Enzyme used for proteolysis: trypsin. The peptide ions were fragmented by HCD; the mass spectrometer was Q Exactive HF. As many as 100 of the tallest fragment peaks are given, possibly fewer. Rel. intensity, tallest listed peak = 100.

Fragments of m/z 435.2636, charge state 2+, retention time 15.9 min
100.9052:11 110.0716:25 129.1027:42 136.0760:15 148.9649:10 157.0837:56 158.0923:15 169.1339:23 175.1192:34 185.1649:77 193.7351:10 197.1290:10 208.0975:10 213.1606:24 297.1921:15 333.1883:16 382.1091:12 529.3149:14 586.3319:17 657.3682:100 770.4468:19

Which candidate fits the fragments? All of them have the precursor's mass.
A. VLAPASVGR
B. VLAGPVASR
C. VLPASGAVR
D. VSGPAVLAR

B fits best. How many b and y ions match? 5 for A, 7 for B, 4 for C and 2 for D.

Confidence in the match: 0.99
Fragment annotation: 158.0923 = y1-NH3, 169.1339 = internal PV-CO, 175.1192 = y1, 185.1649 = a2, 197.1290 = internal PV, 213.1606 = b2, 333.1883 = y3, 529.3149 = y5, 586.3319 = y6, 657.3682 = y7, 770.4468 = y8